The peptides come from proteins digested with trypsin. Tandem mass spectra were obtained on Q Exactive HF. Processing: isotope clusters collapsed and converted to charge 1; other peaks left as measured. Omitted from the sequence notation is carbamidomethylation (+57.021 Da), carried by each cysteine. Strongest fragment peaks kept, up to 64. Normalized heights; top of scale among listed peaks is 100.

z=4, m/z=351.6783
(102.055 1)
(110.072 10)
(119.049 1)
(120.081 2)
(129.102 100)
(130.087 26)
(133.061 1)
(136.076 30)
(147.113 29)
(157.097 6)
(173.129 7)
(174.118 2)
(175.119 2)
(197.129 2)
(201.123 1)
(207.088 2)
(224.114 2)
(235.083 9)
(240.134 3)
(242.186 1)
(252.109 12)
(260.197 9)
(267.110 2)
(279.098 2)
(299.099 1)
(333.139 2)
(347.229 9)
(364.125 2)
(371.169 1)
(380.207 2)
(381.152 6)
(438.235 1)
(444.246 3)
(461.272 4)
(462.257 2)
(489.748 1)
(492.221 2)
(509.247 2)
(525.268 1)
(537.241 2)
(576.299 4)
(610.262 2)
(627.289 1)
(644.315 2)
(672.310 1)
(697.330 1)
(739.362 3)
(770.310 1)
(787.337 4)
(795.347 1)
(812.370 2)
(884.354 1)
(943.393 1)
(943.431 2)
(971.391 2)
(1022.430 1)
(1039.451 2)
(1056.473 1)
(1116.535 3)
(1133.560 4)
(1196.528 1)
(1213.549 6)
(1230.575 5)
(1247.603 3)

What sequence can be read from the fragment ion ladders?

The uncharged mass of the precursor at m/z 351.6783 (4+) is 1402.684 Da.

y ions in order from the C-terminus, measured from water plus a proton (19.018):
y1 147.113: +128.095 = K
y2 260.197: +113.084 = L/I
y3 347.229: +87.032 = S
y4 461.272: +114.043 = N
y5 576.299: +115.027 = D
y6 739.362: +163.063 = Y
y(n) 1133.560: +394.198 = a gap of unknown composition
y(n) 1247.603: +114.043 = N
Remaining mass between the last y ion and MH+: 156.09 = possibly R, or G + V

b ions in order from the N-terminus, measured from a proton (1.007):
b(n) 157.097: +156.090 = possibly R, or G + V
b(n) 537.241: +380.144 = a gap of unknown composition
b(n) 943.431: +406.190 = a gap of unknown composition

Across the two ladders, b 537.241 to the complement of y 1133.560: 266.10 = possibly E + H
Across the two ladders, b 537.241 to the complement of y 739.362: 128.10 = K

From these steps alone: {156.090}N{266.10}KYDNSLK. Mass does not tell L from I, so L stands for either.

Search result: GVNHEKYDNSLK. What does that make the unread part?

156.090 Da is GV, whose residues add up to 156.090.
266.10 Da is HE, whose residues add up to 266.102.
The peptide's calculated mass is 1402.684 Da.

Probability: 99%
Explained peaks: 102.055 -> immonium E, 110.072 -> immonium H, 129.102 -> a2, 130.087 -> y1-NH3, 136.076 -> immonium Y, 147.113 -> y1, 157.097 -> b2, 173.129 -> int SL-CO, 174.118 -> y3(2+), 201.123 -> int SL, 224.114 -> int NH-CO, 242.186 -> y2-H2O, 252.109 -> int NH, 260.197 -> y2, 267.110 -> int HE, 279.098 -> int YD, 347.229 -> y3, 381.152 -> int NHE, 444.246 -> y4-NH3, 461.272 -> y4, 489.748 -> y8-H2O(2+), 509.247 -> a5, 537.241 -> b5, 576.299 -> y5, 739.362 -> y6, 943.431 -> b8, 1039.451 -> b9-H2O, 1116.535 -> y9-NH3, 1133.560 -> y9, 1230.575 -> y10-NH3, 1247.603 -> y10